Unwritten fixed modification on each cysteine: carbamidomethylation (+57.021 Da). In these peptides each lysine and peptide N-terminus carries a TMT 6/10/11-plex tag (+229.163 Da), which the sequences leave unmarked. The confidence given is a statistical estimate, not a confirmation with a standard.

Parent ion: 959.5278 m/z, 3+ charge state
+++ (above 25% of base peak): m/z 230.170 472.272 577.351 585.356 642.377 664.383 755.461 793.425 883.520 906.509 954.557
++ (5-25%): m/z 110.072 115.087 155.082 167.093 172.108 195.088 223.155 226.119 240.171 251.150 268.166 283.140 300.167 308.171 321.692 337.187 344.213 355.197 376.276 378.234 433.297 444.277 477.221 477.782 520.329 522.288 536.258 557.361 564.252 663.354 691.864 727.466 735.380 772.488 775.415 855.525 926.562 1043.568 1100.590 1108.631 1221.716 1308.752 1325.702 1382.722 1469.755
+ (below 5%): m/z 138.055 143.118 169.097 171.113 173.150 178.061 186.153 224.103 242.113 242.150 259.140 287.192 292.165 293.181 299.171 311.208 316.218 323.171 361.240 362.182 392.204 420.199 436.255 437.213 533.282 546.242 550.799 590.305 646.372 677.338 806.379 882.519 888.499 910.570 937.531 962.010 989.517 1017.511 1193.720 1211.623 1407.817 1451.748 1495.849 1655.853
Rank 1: GGQIGLQAPGLSVSGPQGHLESGSGK
Assignment confidence: secure
Modified residues: only the fixed ones
Formula: C118[13C]8H208N34[15N]2O40
Calculated monoisotopic mass: 2875.5558 Da
Protein match: Neuroblast differentiation-associated protein AHNAK (AHNAK, Q09666)
Protein's organism: Homo sapiens
Annotation:
376.28 y1
433.30 y2
520.33 y3
577.35 y4
664.38 y5
793.43 y6
906.51 y7
1043.57 y8
522.29 y8++
1100.59 y9
550.80 y9++
1325.70 y11
663.35 y11++
1382.72 y12
691.86 y12++
1469.76 y13
735.38 y13++
1655.85 y15
962.01 y18++
287.19 b1
344.21 b2
472.27 b3
585.36 b4
642.38 b5
755.46 b6
883.52 b7
954.56 b8
1108.63 b10
1221.72 b11
1308.75 b12
1407.82 b13
646.37 y5-H2O
775.42 y6-H2O
888.50 y7-H2O
1211.62 y10-NH3
1451.75 y13-H2O
937.53 b8-NH3
316.22 a2
444.28 a3
557.36 a4
727.47 a6
855.53 a7
926.56 a8
1193.72 a11
143.12 internal IG-CO
155.08 internal PG
167.09 internal GH-CO
169.10 internal AP
171.11 internal IG
195.09 internal GH
223.16 internal HL-CO
224.10 internal SGP-H2O
226.12 internal PQ
242.11 internal SGP
242.15 internal QI
251.15 internal HL
268.17 internal PGL
283.14 internal GPQ
299.17 internal GQI
308.17 internal GHL
355.20 internal PGLS
420.20 internal PQGH
437.21 internal GHLE
533.28 internal PQGHL
110.07 H immonium
230.17 tag ion

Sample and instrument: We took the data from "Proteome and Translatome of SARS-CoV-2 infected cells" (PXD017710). Source species: Homo sapiens. Recorded for this sample: run type: fraction series; material: cells; fraction: 7. Digestion of the proteins employed trypsin. Which instrument and fragmentation? Q Exactive HF and HCD.